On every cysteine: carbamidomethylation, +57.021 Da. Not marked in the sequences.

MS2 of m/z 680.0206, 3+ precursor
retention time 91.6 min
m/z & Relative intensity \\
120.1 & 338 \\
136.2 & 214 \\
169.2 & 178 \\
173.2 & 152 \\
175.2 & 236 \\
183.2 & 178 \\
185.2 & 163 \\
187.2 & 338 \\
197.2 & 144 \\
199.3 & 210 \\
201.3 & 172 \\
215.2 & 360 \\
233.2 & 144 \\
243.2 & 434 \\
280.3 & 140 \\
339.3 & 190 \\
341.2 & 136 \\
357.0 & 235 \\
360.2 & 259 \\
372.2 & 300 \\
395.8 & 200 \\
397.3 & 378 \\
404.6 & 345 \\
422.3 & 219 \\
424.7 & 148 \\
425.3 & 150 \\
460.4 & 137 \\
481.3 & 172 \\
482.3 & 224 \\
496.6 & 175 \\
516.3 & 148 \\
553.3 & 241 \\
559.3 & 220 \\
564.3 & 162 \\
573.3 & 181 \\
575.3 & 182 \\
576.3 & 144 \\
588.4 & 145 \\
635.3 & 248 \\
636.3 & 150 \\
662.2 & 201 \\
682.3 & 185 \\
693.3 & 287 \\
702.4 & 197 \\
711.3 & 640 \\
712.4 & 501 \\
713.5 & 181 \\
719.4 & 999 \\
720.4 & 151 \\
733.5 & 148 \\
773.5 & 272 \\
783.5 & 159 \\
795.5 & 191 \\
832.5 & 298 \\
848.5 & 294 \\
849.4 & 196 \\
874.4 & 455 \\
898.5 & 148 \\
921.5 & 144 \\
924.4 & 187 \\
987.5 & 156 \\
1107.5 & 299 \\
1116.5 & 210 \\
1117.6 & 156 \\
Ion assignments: y3 +FQK 422.3 | y6 +PTV 719.4 | y7 +L 832.5 | y10^2 +ADV 559.3 | b6 711.3 | b7^2 +P 404.6 | b8 +L 921.5 | b10 +AD 1107.5 | y6-NH3 702.4 | b2-H2O 233.2 | b6-H2O 693.3 | F immonium 120.1 | y6 13C 720.4
Possible sequences: {"HIEDDTPLADVLPTVFQK": "fairly confident"}
Modifications: none | Theoretical neutral mass: 2037.0419 Da | Error: -0.9 ppm | Matched intensity: 28% | Bond coverage: 7 of 17 | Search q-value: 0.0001

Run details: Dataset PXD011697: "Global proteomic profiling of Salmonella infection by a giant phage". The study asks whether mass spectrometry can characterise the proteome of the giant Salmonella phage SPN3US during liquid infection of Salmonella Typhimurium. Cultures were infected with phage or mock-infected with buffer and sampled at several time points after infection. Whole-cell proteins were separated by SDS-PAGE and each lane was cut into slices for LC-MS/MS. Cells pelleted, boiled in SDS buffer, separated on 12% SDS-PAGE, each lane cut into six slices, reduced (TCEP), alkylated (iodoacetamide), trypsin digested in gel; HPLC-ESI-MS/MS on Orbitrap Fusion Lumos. Sample details: organism: Salmonella enterica serovar Typhimurium; material: cells; medium: M9CA medium with glucose. The proteins were cleaved with trypsin. MS/MS acquired on Orbitrap Fusion Lumos. The fragment scans are low resolution (about ±0.5 m/z).